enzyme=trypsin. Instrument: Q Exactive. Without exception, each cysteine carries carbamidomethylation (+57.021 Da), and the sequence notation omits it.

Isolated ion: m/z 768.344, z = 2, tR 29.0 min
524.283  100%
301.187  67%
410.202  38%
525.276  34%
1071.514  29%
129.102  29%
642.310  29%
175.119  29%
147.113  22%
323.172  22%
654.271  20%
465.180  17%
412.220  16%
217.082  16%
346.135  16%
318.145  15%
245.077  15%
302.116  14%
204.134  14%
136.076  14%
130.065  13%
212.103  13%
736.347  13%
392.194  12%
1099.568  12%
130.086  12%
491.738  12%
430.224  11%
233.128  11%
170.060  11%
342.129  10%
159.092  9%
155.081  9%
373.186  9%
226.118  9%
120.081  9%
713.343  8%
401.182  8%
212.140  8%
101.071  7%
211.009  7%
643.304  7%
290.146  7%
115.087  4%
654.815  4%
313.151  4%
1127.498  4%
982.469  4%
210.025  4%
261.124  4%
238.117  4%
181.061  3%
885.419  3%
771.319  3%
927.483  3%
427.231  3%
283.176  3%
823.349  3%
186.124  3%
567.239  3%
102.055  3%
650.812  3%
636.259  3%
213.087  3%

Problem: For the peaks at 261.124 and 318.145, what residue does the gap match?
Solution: Subtraction gives 57.021, which matches the residue mass of glycine (G) (57.021).

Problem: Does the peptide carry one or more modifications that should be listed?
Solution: Yes; oxidation on M4.

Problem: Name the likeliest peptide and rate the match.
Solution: YPGM[Oxidation]PNFAPDEPGK (confidence 0.99)

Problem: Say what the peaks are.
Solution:
| m/z | ion |
|---|---|
| 102.055 | imm. E |
| 120.081 | imm. F |
| 129.102 | y1-H2O+ |
| 130.086 | y1-NH3+ |
| 136.076 | imm. Y |
| 147.113 | y1+ |
| 186.124 | y2-H2O+ |
| 204.134 | y2+ |
| 233.128 | a2+ |
| 261.124 | b2+ |
| 283.176 | y3-H2O+ |
| 301.187 | y3+ |
| 302.116 | internal PGM[Oxidation] |
| 318.145 | b3+ |
| 342.129 | internal PDE |
| 401.182 | b4-CH4SO+ |
| 412.220 | y4-H2O+ |
| 465.180 | b4+ |
| 642.310 | y6+ |
| 713.343 | y7+ |
| 736.347 | parent-CH4SO++ |
| 823.349 | b7+ |
| 1071.514 | y10+ |

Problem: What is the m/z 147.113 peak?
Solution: The ion observed at m/z 147.113 is y1+. It represents the last residue (K), charge 1+.